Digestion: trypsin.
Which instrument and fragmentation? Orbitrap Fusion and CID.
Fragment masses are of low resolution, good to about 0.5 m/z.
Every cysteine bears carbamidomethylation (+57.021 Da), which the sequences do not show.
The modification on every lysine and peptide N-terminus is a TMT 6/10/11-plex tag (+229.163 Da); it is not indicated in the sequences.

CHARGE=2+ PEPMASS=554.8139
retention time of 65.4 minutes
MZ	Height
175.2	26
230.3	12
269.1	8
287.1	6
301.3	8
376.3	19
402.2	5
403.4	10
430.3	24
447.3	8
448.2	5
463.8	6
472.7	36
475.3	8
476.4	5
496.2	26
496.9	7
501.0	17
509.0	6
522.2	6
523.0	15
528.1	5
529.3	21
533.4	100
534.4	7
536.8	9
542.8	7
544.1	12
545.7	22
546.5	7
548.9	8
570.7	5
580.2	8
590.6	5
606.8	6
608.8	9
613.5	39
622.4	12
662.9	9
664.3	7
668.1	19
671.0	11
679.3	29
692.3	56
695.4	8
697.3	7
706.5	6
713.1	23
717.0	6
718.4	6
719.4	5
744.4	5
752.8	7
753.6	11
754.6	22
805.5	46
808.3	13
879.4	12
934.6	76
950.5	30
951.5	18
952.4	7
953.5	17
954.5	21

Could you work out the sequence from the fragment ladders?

Precursor m/z 554.8139, charge 2+, neutral mass 1107.613 Da.

We read the y series from the C-terminus, starting from water plus a proton (19.018):
y1 175.2: +156.2 = R
y ion 580.2: +405.0 = a gap, not read here
y ion 679.3: +99.1 = V
y ion 808.3: +129.0 = E
Spacing between the final y ion and MH+: 300.3 = A with the terminal +229.16

From the N-terminus, the b series, with one proton (1.007) as its origin:
b1 301.3: +300.3 = A with the terminal +229.16
b2 430.3: +129.0 = E
b3 529.3: +99.0 = V
b4 692.3: +163.0 = Y
b5 805.5: +113.2 = L/I
b6 934.6: +129.1 = E
The whole peptide (MH+ - H2O) lies 156.0 above the last b ion, matching R

The matched peptide reads AEVYIER and has a calculated mass of 1107.613 Da. The mass differences alone cannot distinguish L from I.

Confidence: secure, 99%
Identified fragments:
m/z 934.6: b6
m/z 692.3: b4
m/z 805.5: b5
m/z 679.3: y5
m/z 175.2: y1
m/z 430.3: b2
m/z 545.7: p-H2O^2
m/z 529.3: b3
m/z 808.3: y6
m/z 301.3: b1
m/z 580.2: y4
m/z 287.1: y2-NH3
m/z 402.2: a2